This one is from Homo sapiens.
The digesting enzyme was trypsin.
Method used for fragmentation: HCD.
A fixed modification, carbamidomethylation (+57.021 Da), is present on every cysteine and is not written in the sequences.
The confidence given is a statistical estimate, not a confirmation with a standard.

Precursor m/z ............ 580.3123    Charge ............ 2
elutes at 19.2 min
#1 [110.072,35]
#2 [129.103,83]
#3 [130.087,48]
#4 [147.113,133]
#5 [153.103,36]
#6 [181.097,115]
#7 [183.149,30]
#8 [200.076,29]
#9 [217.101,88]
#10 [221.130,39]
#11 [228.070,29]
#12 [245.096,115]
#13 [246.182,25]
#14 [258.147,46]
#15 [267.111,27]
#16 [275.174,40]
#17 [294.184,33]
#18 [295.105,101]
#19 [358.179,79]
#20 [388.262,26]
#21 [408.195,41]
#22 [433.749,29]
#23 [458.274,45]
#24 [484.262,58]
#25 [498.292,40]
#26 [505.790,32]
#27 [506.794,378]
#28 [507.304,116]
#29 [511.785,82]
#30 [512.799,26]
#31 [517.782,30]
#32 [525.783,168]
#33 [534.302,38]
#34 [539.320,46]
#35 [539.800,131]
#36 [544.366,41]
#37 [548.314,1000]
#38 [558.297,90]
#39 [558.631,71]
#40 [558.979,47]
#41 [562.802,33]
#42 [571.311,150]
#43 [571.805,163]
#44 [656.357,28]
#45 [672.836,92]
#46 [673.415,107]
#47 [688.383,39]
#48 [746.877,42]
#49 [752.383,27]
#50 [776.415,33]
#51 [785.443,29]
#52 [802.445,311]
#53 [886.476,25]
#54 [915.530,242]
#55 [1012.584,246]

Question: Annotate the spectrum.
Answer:
m/z 147.11: y1 +K
m/z 275.17: y2 +Q
m/z 388.26: y3 +I
m/z 544.37: y4 +R
m/z 802.45: y6 +EE
m/z 915.53: y7 +L
m/z 458.27: y7^2
m/z 1012.58: y8 +P
m/z 506.79: y8^2
m/z 245.10: b2 +M[Oxidation]P
m/z 358.18: b3 +L
m/z 129.10: y1-H2O
m/z 130.09: y1-NH3
m/z 258.15: y2-NH3
m/z 181.10: b2-CH4SO
m/z 294.18: b3-CH4SO
m/z 217.10: a2
m/z 548.31: precursor-CH4SO^2
m/z 571.31: precursor-H2O^2
m/z 571.81: precursor-NH3^2

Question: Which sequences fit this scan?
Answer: M[Oxidation]PLEERIQK (confident, 99%)

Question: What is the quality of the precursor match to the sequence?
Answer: With a calculated m/z of 580.3106, the error comes to +2.9 ppm.

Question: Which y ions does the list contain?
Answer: y1, y2, y3, y4, y6, y7 and y8.